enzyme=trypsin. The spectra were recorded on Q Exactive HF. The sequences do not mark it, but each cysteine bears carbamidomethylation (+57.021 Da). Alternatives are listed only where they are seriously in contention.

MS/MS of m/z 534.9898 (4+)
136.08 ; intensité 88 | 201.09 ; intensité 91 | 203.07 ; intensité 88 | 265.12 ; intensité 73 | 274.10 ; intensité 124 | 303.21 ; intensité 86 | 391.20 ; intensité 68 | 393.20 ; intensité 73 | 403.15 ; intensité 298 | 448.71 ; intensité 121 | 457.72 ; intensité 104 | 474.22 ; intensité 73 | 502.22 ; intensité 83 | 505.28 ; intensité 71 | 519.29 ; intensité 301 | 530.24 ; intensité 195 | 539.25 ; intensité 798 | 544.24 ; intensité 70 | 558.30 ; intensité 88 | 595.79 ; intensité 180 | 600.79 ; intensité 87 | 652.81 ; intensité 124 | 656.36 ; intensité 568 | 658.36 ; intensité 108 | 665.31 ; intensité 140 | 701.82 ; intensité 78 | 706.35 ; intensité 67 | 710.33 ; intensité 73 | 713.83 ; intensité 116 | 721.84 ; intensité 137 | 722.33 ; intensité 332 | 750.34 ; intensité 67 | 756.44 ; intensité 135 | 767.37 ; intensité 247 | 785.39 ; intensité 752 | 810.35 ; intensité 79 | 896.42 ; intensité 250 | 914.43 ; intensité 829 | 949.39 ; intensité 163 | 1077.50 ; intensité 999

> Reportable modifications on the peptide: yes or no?
No reportable modification.

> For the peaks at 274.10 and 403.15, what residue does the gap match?
The spacing of 129.05 matches glutamate (E), whose residue mass is 129.04.

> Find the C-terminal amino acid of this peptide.
K, that is, lysine.

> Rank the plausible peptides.
SDAEVTDDNIYEEHTDRK - 99%

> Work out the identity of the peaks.
303.21 y2
519.29 y4
656.36 y5
785.39 y6
393.20 y6^2
914.43 y7
457.72 y7^2
1077.50 y8
539.25 y8^2
595.79 y9^2
652.81 y10^2
710.33 y11^2
203.07 b2
274.10 b3
403.15 b4
502.22 b5
767.37 y6-H2O
896.42 y7-H2O
448.71 y7-H2O^2
530.24 y8-H2O^2
701.82 y11-NH3^2
474.22 a5
201.09 internal-AE
391.20 internal-NIY
136.08 immonium Y